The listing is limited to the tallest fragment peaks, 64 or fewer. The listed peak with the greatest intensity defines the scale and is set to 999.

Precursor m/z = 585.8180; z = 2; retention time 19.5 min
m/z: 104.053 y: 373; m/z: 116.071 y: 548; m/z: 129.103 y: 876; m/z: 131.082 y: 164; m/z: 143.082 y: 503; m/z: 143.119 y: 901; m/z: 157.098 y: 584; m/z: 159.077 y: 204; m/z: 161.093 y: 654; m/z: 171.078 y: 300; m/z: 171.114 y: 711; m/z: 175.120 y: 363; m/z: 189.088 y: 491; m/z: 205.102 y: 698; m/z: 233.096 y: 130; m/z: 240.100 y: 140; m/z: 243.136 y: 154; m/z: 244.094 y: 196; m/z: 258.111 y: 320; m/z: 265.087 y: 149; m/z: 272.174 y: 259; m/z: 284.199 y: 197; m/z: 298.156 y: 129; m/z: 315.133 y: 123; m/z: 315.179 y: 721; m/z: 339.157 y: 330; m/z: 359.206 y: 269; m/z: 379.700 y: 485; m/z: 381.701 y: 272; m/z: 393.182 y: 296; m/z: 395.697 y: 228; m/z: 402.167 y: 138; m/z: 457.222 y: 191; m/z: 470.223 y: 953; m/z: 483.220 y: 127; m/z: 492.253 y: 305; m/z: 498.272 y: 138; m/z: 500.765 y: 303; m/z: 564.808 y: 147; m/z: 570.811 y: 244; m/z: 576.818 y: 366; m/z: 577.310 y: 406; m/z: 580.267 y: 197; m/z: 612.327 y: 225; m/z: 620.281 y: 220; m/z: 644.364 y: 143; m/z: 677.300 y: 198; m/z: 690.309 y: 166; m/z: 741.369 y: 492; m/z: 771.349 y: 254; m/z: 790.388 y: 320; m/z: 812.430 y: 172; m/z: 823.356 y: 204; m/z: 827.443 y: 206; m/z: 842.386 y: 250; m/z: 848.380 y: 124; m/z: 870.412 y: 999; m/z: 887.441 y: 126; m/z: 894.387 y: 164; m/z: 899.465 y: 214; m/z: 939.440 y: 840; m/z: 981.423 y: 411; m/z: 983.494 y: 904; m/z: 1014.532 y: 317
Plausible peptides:
* AVIEENRSPR	0.99
Chemical formula: C48H83N17O17
Matched intensity: 38%
Bond coverage: 7 of 9
Protein: Aspartate aminotransferase (SAMN02745219_03141, A0A1M6LFM0)
Position in protein: 210-219
Order not fixed by the main ion series: A1-V2, N6-R7
Ion assignments:
143.119 a2
171.114 b2
175.120 y1
272.174 y2
284.199 b3
315.179 y5²⁺
359.206 y3
379.700 y6²⁺
492.253 y8-NH3²⁺
500.765 y8²⁺
576.818 precursor-H2O²⁺
577.310 precursor-NH3²⁺
612.327 y5-NH3
741.369 y6-NH3
812.430 b7
870.412 y7-NH3
887.441 y7
899.465 b8
983.494 y8-NH3

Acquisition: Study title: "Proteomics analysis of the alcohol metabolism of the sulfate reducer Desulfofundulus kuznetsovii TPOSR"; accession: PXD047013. organism=Desulfofundulus sp. TPOSR. The sample: strain: TPOSR (DSM 110707); genome: GCF_011393055.1; material: cells; time: mid-exponential phase. The sample was digested using trypsin. Fragment spectra were generated by HCD and measured on Orbitrap Exploris 480.